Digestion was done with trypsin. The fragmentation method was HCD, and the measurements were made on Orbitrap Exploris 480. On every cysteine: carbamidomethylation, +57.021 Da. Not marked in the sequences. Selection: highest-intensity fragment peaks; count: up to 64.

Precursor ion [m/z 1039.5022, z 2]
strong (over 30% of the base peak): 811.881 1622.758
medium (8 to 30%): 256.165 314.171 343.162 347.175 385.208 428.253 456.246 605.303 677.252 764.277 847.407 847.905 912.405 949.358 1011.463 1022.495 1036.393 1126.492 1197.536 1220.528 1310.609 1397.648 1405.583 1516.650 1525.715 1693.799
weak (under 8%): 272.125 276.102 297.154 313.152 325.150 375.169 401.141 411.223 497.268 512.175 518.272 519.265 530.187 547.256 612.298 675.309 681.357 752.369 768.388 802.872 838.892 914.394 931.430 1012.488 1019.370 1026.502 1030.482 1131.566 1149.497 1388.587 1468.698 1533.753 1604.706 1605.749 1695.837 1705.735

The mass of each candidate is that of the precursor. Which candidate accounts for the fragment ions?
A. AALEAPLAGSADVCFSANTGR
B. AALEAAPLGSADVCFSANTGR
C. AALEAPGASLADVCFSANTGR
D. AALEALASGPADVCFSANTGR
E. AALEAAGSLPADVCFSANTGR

It is C, AALEAPGASLADVCFSANTGR.

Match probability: 99%
Peaks accounted for:
* 518.272 = y5
* 605.303 = y6 +S
* 752.369 = y7 +F
* 912.405 = y8 +C
* 1011.463 = y9 +V
* 1126.492 = y10 +D
* 1197.536 = y11 +A
* 1310.609 = y12 +L
* 1397.648 = y13 +S
* 1468.698 = y14 +A
* 1525.715 = y15 +G
* 1622.758 = y16 +P
* 811.881 = y16^2+
* 1693.799 = y17 +A
* 847.407 = y17^2+
* 256.165 = b3 +AAL
* 385.208 = b4 +E
* 456.246 = b5 +A
* 681.357 = b8 +PGA
* 768.388 = b9 +S
* 1605.749 = y16-17
* 802.872 = y16-18^2+
* 838.892 = y17-17^2+
* 428.253 = a5
* 1030.482 = prec-18^2+
* 297.154 = internal-APGA
* 313.152 = internal-PGAS
* 314.171 = internal-ALE
* 411.223 = internal-LEAP
* 497.268 = internal-PGASLA
* 847.905 = y17^2+ isotope